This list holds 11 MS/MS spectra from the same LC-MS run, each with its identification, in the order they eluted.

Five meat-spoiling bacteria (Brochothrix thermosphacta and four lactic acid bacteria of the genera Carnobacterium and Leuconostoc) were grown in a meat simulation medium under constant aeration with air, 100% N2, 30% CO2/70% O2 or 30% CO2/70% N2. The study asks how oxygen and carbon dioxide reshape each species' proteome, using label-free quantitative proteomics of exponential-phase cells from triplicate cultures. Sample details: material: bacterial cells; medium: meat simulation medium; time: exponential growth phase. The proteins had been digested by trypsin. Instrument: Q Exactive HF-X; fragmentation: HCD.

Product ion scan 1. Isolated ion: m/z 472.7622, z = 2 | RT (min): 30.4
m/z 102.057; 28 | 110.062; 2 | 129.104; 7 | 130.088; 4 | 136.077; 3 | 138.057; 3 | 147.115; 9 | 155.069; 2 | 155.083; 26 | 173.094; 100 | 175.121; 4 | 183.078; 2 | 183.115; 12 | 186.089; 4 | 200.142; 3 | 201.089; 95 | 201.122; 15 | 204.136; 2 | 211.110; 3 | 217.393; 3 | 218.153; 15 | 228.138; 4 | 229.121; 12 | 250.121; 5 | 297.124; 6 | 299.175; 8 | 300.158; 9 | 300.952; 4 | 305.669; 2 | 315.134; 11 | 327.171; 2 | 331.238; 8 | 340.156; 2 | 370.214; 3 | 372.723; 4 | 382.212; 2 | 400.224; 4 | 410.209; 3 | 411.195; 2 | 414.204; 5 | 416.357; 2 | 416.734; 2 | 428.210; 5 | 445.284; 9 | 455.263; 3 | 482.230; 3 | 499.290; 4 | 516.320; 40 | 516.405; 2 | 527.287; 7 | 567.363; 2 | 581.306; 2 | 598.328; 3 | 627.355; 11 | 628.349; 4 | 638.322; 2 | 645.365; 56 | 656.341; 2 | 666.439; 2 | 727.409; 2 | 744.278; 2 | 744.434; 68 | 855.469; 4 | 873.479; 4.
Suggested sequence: AEVEANLAK
Confidence in the match: high
Modified residues: none
Residues the ladder does not order: none
Ions assigned: immonium E 102.057, y1-H2O 129.104, y1-NH3 130.088, y1 147.115, a2 173.094, b2-H2O 183.078, AN internal 186.089, y2-H2O 200.142, b2 201.089, EV-H2O internal 211.110, y2 218.153, NL internal 228.138, EV internal 229.121, EAN-H2O internal 297.124, ANL internal 299.175, b3 300.158, EAN internal 315.134, y3 331.238, ANLA internal 370.214, y7++ 372.723, b4-H2O 411.195, VEAN internal 414.204, y4 445.284, b5-H2O 482.230, y5-NH3 499.290, y5 516.320, y6-H2O 627.355, y6 645.365, y7-NH3 727.409, y7 744.434, y8-H2O 855.469, y8 873.479

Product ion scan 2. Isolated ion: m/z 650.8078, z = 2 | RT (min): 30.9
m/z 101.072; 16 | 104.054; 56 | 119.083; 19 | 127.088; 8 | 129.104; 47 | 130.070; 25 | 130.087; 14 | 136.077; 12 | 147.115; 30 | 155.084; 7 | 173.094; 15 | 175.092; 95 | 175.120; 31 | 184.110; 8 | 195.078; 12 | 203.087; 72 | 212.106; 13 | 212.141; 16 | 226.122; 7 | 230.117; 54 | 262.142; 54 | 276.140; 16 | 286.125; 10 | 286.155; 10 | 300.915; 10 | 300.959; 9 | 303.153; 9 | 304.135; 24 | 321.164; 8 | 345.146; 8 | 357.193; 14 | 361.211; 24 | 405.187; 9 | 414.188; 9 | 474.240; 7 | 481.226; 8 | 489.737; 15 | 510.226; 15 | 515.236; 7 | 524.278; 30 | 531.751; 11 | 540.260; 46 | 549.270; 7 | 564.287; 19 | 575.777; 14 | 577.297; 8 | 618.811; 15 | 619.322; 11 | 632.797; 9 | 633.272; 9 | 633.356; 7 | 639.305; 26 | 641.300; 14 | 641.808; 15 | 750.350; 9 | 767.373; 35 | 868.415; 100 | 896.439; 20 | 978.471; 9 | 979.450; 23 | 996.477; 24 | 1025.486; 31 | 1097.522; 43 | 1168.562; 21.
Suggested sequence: MATQTQDYVDK as its M+1 isotope
Confidence in the match: fairly high
Next best: M[Oxidation]KEEYQAVMR (very low)
Modified residues: none
Residues the ladder does not order: none
Ions assigned (best match): immonium Q 101.072, immonium M 104.054, y1-H2O 129.104, y1-NH3 130.087, immonium Y 136.077, y1 147.115, AT-H2O internal 155.084, AT internal 173.094, a2 175.092, b2 203.087, TQ-H2O internal 212.106, TQ internal 230.117, y2 262.142, a3 276.140, b3-H2O 286.125, b3 304.135, TQD internal 345.146, y3 361.211, b4-H2O 414.188, y8-H2O++ 489.737, b5-H2O 515.236, y4 524.278, y9-H2O++ 540.260, y9++ 549.270, y10-H2O++ 575.777, y5 639.305, prec-H2O++ 641.300, prec-H2O++ isotope 641.808, y6 767.373, y7 868.415, y8-H2O 978.471, y8-NH3 979.450, y8 996.477, y9 1097.522, y10 1168.562

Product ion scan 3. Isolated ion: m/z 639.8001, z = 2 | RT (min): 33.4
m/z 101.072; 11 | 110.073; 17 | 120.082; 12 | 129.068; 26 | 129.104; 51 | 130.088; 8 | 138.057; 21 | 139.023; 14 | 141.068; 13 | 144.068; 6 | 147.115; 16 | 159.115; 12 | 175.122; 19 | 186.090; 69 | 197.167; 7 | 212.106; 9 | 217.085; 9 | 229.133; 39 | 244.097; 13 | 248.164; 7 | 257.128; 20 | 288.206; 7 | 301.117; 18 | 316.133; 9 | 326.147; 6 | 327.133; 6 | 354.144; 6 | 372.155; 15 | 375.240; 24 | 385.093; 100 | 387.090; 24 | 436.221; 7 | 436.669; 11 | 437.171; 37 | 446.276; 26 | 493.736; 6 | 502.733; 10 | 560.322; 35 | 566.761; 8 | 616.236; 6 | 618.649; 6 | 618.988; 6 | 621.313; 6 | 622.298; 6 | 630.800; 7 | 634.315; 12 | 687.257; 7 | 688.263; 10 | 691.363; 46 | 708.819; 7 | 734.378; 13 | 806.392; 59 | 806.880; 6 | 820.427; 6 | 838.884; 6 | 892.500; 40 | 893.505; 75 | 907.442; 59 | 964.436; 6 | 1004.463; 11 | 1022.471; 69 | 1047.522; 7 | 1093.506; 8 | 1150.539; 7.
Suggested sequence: AGGADTDMNASLR
Confidence in the match: high
Modified residues: none
Residues the ladder does not order: A1-G2
Ions assigned: a2 101.072, b2 129.068, y1 175.122, b3 186.090, DT internal 217.085, a4 229.133, GAD internal 244.097, b4 257.128, y2 288.206, GGAD internal 301.117, b5-H2O 354.144, b5 372.155, y3 375.240, y4 446.276, y9-H2O++ 502.733, y5 560.322, y11-H2O++ 566.761, prec-H2O++ 630.800, y6 691.363, y7 806.392, y8 907.442, y9-H2O 1004.463, y9 1022.471, y10 1093.506, y11 1150.539

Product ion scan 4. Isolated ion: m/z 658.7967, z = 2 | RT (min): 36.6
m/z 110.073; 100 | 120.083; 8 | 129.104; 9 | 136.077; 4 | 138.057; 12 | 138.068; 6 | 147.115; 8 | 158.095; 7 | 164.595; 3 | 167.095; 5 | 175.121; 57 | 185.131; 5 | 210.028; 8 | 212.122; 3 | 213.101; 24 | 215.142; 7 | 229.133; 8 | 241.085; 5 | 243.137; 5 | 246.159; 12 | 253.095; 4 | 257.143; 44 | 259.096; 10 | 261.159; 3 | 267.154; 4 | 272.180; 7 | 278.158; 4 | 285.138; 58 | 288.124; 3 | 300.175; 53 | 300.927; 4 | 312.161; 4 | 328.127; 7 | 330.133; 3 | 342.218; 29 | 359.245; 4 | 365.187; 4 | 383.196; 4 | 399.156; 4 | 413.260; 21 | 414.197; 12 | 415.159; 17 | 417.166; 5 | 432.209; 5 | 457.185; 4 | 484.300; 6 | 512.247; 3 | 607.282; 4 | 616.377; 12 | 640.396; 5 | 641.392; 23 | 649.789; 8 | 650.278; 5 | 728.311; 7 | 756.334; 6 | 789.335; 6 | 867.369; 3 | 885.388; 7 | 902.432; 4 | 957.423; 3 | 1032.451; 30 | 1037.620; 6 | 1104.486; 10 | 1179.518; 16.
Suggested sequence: HFFENNISDHG
Confidence in the match: high
Modified residues: none
Residues the ladder does not order: H10-G11
Ions assigned: immonium H 110.073, immonium F 120.083, y2 213.101, DH internal 253.095, a2 257.143, b2 285.138, y3 328.127, b3-H2O 414.197, y4 415.159, b3 432.209, prec-H2O++ 649.789, prec-NH3++ 650.278, y7 756.334, b6 789.335, y8-H2O 867.369, b7-NH3 885.388, b7 902.432, y9 1032.451, b9 1104.486, y10 1179.518

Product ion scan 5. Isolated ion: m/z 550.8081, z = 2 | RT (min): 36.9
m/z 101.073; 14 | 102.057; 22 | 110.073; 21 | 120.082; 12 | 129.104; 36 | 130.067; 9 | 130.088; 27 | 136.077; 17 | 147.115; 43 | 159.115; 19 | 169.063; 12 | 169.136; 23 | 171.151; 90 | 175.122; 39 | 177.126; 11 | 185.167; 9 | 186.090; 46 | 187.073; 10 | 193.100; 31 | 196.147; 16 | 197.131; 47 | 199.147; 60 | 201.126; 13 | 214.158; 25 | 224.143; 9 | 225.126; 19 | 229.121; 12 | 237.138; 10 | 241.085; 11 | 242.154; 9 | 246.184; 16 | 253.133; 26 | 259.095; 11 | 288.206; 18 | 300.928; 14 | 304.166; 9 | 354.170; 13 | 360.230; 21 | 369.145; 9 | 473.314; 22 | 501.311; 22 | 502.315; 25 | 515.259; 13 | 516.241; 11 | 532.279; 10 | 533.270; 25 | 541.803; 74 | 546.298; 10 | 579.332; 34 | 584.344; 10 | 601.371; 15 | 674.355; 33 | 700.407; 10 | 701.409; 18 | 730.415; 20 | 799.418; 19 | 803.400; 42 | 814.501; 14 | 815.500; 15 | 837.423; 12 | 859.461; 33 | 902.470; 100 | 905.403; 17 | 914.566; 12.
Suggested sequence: QLEEQLNVK
Confidence in the match: high
Modified residues: none
Residues the ladder does not order: Q1-L2
Ions assigned: a1 101.073, immonium E 102.057, y1-H2O 129.104, y1-NH3 130.088, y1 147.115, a2 214.158, b2-H2O 224.143, b2-NH3 225.126, b2 242.154, y2 246.184, b3-NH3 354.170, y3 360.230, y4 473.314, prec-H2O++ 541.803, y5-NH3 584.344, y5 601.371, y6 730.415, b7-H2O 837.423, y7 859.461

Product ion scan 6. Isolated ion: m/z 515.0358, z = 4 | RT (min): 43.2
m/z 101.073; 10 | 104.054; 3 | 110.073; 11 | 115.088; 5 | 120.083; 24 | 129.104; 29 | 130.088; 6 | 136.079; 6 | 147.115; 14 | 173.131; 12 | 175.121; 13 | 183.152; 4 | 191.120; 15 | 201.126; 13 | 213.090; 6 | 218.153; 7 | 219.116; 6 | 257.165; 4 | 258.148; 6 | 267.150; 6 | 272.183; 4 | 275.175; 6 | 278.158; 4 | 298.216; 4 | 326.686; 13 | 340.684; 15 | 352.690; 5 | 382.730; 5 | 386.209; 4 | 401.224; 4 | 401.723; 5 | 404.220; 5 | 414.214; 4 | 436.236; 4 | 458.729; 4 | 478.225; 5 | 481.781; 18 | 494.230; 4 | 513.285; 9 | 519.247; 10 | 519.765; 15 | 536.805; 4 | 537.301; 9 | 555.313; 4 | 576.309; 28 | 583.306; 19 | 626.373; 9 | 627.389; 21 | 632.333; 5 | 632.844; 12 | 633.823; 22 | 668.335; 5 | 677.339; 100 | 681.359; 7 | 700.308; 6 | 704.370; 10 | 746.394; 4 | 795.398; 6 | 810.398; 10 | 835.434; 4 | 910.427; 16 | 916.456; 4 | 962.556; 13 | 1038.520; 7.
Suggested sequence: ALHNFPISSQPTHPELIR
Confidence in the match: fairly high
Modified residues: none
Residues the ladder does not order: A1-N4, S8-Q10, P11-T12, P14-I17
Ions assigned: immonium Q 101.073, immonium H 110.073, immonium F 120.083, y1 175.121, b6++ 340.684, y6++ 382.730, b4 436.236, y8++ 481.781, y9-H2O++ 536.805, y9-NH3++ 537.301, a5 555.313, b5 583.306, y5 627.389, y11++ 632.844, y8 962.556

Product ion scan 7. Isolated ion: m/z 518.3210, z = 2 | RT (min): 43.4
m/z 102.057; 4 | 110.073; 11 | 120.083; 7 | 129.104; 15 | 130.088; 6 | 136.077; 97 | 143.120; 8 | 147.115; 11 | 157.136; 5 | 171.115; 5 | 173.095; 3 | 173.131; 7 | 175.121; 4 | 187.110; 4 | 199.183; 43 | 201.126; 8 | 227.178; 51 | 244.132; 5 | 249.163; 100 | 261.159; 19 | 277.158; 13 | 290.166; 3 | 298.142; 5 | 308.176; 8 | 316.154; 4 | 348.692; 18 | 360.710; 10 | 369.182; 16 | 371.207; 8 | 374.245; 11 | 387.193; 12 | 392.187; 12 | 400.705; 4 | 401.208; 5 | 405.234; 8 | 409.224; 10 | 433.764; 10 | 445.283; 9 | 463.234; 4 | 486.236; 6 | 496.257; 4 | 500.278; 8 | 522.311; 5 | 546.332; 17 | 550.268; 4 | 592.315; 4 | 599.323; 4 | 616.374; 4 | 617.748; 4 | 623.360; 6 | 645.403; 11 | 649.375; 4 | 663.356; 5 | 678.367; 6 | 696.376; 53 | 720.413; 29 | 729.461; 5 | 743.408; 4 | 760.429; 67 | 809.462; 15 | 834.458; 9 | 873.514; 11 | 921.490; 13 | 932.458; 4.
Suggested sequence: LLLPIDHSK
Confidence in the match: high
Modified residues: none
Protein's organism: Leuconostoc gasicomitatum
Residues the ladder does not order: H7-S8
Ions assigned: immonium H 110.073, y1-H2O 129.104, y1-NH3 130.088, y1 147.115, a2 199.183, b2 227.178, y6++ 348.692, y3 371.207, y7++ 405.234, PIDH internal 463.234, y4 486.236, PIDHS internal 550.268, y5 599.323, y6-H2O 678.367, y6 696.376, y7 809.462
Probably co-isolated: YIDVTALNK (2+), giving y2 261.159, b2 277.158, y3 374.245, b3 392.187, y4 445.283, y5 546.332, y6 645.403, y7 760.429, y8 873.514

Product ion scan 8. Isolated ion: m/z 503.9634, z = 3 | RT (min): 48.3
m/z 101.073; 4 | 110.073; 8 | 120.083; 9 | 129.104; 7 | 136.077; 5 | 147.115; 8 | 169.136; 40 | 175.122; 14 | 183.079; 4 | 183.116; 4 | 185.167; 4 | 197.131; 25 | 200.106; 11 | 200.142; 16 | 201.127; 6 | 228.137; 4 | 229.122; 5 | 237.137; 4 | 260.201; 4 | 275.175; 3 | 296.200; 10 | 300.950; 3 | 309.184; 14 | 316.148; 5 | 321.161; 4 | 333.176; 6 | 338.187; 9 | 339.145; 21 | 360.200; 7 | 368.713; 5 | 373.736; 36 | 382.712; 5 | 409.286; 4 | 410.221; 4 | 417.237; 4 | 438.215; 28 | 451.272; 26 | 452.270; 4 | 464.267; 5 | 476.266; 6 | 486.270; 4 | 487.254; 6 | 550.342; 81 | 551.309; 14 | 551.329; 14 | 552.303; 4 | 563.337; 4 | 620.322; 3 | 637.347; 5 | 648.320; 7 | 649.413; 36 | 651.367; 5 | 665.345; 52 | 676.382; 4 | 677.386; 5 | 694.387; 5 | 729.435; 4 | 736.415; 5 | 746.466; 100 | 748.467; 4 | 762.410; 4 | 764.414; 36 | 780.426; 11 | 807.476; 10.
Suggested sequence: NSHVINVPVVIYR
Confidence in the match: high
Modified residues: none
Protein's organism: Leuconostoc gelidum
Residues the ladder does not order: N1-H3, I5-N6
Ions assigned: immonium H 110.073, immonium Y 136.077, VP-CO internal 169.136, y1 175.122, VP internal 197.131, IN-CO internal 200.142, IN internal 228.137, HV internal 237.137, VPV internal 296.200, y2-NH3 321.161, b6++ 333.176, y2 338.187, b3 339.145, y6++ 373.736, b7++ 382.712, PVVI internal 409.286, a4 410.221, b4 438.215, y3 451.272, HVIN internal 464.267, y4 550.342, a6 637.347, b6-NH3 648.320, y5 649.413, b6 665.345, y6-NH3 729.435, a7 736.415, y6 746.466, b7 764.414

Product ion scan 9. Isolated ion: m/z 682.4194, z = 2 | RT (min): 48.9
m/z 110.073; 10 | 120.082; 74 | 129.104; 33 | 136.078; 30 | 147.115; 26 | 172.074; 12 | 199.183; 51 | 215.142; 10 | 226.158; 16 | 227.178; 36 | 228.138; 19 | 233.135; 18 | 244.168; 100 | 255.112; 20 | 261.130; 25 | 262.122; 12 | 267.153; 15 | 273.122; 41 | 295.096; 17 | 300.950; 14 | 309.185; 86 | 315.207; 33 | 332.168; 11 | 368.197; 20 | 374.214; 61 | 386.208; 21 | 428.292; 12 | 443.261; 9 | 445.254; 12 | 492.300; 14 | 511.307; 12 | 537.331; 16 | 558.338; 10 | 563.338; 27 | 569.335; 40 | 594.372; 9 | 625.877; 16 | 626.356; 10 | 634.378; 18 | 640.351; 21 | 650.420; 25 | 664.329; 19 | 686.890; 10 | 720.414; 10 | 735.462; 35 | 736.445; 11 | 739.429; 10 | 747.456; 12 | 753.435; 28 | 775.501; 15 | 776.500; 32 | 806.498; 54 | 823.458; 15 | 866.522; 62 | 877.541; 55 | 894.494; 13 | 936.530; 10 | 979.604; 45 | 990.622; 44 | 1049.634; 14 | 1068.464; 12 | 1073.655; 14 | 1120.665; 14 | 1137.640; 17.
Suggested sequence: LLM[Oxidation]LAAGHILAPK
Confidence in the match: high
Modified residues: oxidation on M3
Residues the ladder does not order: G7-H8
Ions assigned: immonium H 110.073, y1-H2O 129.104, y1 147.115, a2 199.183, y2-H2O 226.158, b2 227.178, LM[Oxidation]-CO internal 233.135, y2 244.168, LM[Oxidation] internal 261.130, y3 315.207, M[Oxidation]LA internal 332.168, b3 374.214, y4 428.292, LM[Oxidation]LA internal 445.254, y11-CH4SO++ 537.331, b5 558.338, y11++ 569.335, y12++ 625.877, prec-CH4SO++ 650.420, y7 735.462, y8 806.498, b8 823.458, y9 877.541, y10 990.622, b10 1049.634, y11-CH4SO 1073.655, b11 1120.665

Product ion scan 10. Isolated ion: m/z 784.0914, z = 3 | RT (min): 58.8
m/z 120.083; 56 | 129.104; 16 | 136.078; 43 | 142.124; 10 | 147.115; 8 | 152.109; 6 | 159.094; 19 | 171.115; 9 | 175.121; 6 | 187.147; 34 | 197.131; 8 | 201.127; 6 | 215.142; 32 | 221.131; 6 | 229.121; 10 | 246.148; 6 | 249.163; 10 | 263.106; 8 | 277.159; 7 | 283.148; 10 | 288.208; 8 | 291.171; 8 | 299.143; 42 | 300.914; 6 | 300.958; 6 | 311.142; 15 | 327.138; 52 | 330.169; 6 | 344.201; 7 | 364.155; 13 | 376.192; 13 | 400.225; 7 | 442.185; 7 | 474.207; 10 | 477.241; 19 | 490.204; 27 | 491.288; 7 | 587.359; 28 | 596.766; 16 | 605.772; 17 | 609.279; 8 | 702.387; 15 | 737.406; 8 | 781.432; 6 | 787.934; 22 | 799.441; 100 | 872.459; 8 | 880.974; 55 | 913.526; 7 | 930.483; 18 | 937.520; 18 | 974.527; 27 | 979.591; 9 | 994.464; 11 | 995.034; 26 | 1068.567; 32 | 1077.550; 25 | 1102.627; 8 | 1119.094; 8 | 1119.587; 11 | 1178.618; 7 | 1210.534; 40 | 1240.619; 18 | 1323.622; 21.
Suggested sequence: LTFDIWTNGSIKPSDALSLGSK
Confidence in the match: high
Modified residues: none
Protein's organism: Leuconostoc gelidum
Residues the ladder does not order: N8-I11, P13-L17, S18-L19, G20-S21
Ions assigned: immonium F 120.083, y1-H2O 129.104, y1 147.115, immonium W 159.094, a2 187.147, b2-H2O 197.131, b2 215.142, y5++ 246.148, y3 291.171, b3-H2O 344.201, TFD internal 364.155, FDI internal 376.192, b4 477.241, y5 491.288, y15++ 737.406, y16++ 787.934, y17-NH3++ 872.459, y17++ 880.974, y18++ 937.520, y10 974.527, y19++ 995.034, y20++ 1068.567, y11 1102.627, y21++ 1119.094, y21++ isotope 1119.587

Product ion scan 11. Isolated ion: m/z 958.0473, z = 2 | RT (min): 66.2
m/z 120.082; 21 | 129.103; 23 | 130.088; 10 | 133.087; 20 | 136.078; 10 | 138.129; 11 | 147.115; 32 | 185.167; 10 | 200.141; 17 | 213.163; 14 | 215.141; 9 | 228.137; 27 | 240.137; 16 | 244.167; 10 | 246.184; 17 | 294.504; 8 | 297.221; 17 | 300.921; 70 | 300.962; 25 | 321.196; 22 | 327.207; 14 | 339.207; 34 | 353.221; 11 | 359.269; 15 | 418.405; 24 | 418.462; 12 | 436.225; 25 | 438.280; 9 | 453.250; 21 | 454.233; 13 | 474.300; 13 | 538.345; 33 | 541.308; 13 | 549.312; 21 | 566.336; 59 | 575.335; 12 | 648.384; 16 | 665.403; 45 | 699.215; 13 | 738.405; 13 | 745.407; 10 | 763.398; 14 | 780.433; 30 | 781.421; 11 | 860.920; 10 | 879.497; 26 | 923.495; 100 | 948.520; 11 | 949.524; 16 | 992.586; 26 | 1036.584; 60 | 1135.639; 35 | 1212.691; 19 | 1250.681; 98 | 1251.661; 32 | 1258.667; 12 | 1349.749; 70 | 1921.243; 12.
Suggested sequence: [Gln->pyro-Glu]-QKVNIVDVIGQYTDLVK
Confidence in the match: high
Modified residues: cyclisation to pyroglutamate on the N-terminus
Residues the ladder does not order: Q1-K2, G10-Q11, Y12-T13
Ions assigned: y1-H2O 129.103, y1-NH3 130.088, immonium Y 136.078, y1 147.115, IV-CO internal 185.167, NI-CO internal 200.141, IV internal 213.163, NI internal 228.137, b2 240.137, y2 246.184, b3-H2O 321.196, VNI internal 327.207, b3 339.207, y3 359.269, b4-NH3 436.225, b4 453.250, y4 474.300, a5 538.345, b5-NH3 549.312, b5 566.336, b6-NH3 648.384, b6 665.403, y6 738.405, b7-NH3 763.398, b7 780.433, b8 879.497, y8 923.495, prec-NH3++ 949.524, b9 992.586, y9 1036.584, y10 1135.639, y11 1250.681, y12 1349.749